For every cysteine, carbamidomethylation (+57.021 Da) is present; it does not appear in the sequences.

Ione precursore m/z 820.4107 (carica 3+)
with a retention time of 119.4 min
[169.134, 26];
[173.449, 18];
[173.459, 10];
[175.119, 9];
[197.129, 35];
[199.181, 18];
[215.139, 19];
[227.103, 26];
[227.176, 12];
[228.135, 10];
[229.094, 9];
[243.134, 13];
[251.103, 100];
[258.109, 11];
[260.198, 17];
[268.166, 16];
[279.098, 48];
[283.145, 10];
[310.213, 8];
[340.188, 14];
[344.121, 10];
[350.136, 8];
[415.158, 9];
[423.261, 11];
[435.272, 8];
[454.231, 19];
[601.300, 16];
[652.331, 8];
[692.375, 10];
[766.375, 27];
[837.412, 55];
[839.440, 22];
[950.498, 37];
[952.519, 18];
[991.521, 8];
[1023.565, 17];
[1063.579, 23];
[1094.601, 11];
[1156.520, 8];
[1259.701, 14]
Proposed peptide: DYAPELNFYSPVIIANNDYLK (prob. 99%)
Modified residues: none
Elemental formula: C115H167N25O35
Calculated mass: 2458.2056 Da
Precursor error: +1.9 ppm
Intensity explained: 77%
Bond coverage: 10 of 20
From protein: NMT1/THI5-like protein (HMPREF0397_0386, D5RB01)
Position in protein: 214-234
Observed mass: 2458.210 Da
Order not fixed by the main ion series: D1-Y2, P4-S10, P11-V12, N17-D18, L20-K21
Fragment matches: 169.134 is internal-PV-CO, 197.129 is internal-PV, 199.181 is internal-II-CO, 215.139 is internal-EL-CO, 227.103 is internal-PE, 227.176 is internal-II, 228.135 is internal-LN, 229.094 is internal-NN, 243.134 is internal-EL, 251.103 is a2, 260.198 is y2, 279.098 is b2, 310.213 is internal-PVI, 340.188 is internal-PEL, 344.121 is internal-NND, 350.136 is b3, 415.158 is internal-ANND, 423.261 is y3, 454.231 is internal-PELN, 601.300 is internal-PELNF, 652.331 is y5, 766.375 is y6, 837.412 is y7, 950.498 is y8, 1063.579 is y9, 1259.701 is y11

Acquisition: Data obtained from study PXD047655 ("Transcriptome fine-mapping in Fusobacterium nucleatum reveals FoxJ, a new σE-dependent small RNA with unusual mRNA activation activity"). This sample is of Fusobacterium nucleatum subsp. nucleatum ATCC 23726 origin. Experimental condition: strain: ATCC 23726; material: cells; genome: NZ_CP028109.1. Digestion: trypsin. The instrument in this experiment was Orbitrap Fusion; ions were fragmented by HCD.